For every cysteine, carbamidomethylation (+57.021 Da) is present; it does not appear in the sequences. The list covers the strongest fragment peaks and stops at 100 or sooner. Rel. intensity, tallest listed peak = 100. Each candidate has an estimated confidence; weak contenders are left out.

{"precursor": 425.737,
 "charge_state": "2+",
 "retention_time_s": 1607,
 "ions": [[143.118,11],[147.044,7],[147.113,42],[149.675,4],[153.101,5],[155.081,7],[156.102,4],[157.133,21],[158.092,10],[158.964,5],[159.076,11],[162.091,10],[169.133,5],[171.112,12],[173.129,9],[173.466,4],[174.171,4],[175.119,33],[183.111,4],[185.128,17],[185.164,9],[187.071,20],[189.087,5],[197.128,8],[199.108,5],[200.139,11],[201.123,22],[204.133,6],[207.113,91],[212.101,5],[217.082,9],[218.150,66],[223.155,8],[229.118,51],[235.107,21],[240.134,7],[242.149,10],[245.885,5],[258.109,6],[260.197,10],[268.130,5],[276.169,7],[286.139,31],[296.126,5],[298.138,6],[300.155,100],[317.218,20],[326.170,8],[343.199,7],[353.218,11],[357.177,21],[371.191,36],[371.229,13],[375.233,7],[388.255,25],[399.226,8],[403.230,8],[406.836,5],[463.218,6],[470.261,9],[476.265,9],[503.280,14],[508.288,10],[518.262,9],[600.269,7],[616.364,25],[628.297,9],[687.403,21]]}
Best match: YALDAVAK, 99%
Mods: none; Calculated mass: 849.4596 Da; Explained intensity: 56%; Bond coverage: 7 of 7; Taxon: Madurella mycetomatis
Peak annotations:
- y(1), 147.113
- y(2), 218.150
- y(3), 317.218
- y(4), 388.255
- y(5), 503.280
- y(6), 616.364
- y(7), 687.403
- b(2), 235.107
- b(4), 463.218
- y(2)-H2O, 200.139
- y(2)-NH3, 201.123
- y(4)-NH3, 371.229
- a(2), 207.113
- internal AVA, 242.149
- internal DAV, 286.139
- internal ALD, 300.155
- internal DAVA, 357.177
- internal ALDA, 371.191
- internal LDAV, 399.226

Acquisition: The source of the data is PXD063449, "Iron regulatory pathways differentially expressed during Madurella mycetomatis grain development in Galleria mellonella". Taxonomy: Madurella mycetomatis. Sample details: strain: MM55; material: mycelia; treatment: iron limitation; time: 7 days; medium: iron-deplete yeast nitrogen base with glucose and glutamine, pH 6.5; extract: SDS lysate, FASP tryptic digest. The proteins were cleaved with trypsin. Instrument: Q Exactive, HCD.